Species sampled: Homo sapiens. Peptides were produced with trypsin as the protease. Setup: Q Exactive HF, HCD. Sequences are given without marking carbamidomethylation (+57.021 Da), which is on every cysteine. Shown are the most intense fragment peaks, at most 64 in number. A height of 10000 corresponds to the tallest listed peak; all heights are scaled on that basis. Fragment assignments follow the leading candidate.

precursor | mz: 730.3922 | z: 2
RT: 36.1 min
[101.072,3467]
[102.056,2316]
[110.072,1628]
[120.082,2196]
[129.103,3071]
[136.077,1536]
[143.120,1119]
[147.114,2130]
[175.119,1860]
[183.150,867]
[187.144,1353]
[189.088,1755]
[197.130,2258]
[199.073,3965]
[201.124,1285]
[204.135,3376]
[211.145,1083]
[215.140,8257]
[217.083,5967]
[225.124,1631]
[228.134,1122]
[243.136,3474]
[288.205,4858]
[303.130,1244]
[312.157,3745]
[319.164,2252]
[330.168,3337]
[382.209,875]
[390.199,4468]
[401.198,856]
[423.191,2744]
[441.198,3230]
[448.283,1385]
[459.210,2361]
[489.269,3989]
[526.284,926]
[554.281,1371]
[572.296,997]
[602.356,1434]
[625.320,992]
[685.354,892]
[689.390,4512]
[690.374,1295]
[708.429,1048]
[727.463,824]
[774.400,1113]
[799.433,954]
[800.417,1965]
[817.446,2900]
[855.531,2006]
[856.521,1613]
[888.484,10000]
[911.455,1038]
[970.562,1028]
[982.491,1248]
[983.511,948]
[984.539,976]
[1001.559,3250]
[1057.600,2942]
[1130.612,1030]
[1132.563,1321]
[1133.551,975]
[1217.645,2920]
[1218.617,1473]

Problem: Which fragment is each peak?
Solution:
y1: 147.114
y2: 204.135
y3: 319.164
y4: 390.199
y5: 489.269
y6: 602.356
y7: 689.390
y8: 817.446
y9: 888.484
y11: 1130.612
y12: 1217.645
b2: 243.136
b3: 330.168
b4: 459.210
b5: 572.296
y1-H2O: 129.103
y8-H2O: 799.433
y8-NH3: 800.417
y10-NH3: 984.539
b2-H2O: 225.124
b3-H2O: 312.157
b4-H2O: 441.198
b5-H2O: 554.281
b6-H2O: 625.320
a1: 102.056
a2: 215.140
internal SE-CO: 189.088
internal SE-H2O: 199.073
internal LS: 201.124
internal SE: 217.083
Imm-Q: 101.072

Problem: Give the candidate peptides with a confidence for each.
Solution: ELSEIAQSIVAN[+0.9840]GK [confident]

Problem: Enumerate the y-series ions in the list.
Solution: y1, y2, y3, y4, y5, y6, y7, y8, y9, y11 and y12.

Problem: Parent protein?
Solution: Fructose-bisphosphate aldolase B (ALDOB, P05062), residues 15 to 28.

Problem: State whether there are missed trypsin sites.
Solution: None were missed.